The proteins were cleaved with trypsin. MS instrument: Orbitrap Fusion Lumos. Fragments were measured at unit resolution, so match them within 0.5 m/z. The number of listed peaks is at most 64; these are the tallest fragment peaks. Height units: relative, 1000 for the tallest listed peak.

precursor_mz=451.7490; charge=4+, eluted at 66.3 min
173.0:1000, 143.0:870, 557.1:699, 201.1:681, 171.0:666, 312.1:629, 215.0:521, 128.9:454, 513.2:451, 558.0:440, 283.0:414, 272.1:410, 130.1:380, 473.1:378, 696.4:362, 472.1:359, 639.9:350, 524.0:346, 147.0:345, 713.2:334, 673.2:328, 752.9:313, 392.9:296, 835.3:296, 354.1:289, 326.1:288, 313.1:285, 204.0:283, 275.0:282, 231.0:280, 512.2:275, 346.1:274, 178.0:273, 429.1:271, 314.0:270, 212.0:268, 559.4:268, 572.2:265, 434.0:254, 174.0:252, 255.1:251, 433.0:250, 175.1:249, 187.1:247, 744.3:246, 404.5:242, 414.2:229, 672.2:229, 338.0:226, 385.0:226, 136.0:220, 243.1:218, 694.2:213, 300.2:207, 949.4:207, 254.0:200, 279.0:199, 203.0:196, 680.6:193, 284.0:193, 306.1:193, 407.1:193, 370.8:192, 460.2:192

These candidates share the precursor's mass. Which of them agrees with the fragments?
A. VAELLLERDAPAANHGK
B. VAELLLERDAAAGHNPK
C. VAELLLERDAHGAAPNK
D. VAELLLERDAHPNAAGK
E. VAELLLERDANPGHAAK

D. Compare the matched b and y ions: 9 for A, 9 for B, 12 for C, 16 for D and 9 for E.

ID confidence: confident
Assignments: 128.9 is y1-H2O; 143.0 is a2; 147.0 is y1; 171.0 is b2; 187.1 is y2-NH3; 204.0 is y2; 272.1 is a3; 275.0 is y3; 300.2 is b3; 346.1 is y4; 460.2 is y5; 557.1 is y6; 639.9 is y12 2+; 673.2 is b12 2+; 694.2 is y7; 696.4 is y13 2+; 752.9 is y14 2+